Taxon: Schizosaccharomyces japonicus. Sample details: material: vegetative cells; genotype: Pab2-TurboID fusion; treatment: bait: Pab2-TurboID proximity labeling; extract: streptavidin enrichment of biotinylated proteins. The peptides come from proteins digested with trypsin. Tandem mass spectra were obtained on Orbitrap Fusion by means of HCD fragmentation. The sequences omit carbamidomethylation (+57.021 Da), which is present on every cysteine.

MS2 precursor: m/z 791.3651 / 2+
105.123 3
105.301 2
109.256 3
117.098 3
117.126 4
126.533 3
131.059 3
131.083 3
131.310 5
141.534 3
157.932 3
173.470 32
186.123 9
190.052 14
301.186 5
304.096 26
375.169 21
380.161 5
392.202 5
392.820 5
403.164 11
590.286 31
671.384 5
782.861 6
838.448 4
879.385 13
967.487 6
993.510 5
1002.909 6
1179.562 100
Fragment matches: 190.052: b1+, 301.186: y3+, 304.096: b2+, 375.169: a3+, 403.164: b3+, 590.286: y11++, 782.861: p-NH3++, 838.448: y8+, 967.487: y9+, 1179.562: y11+
Match: [Acetyl]-M[Oxidation]NVPDETAHLDGPK (0.90)
Molecular formula: C66H104N18O25S
Theoretical neutral mass: 1580.7141 Da
Share of listed intensity explained: 65%
Backbone bonds with an ion: 6 of 13
Neutral mass: 1580.716 Da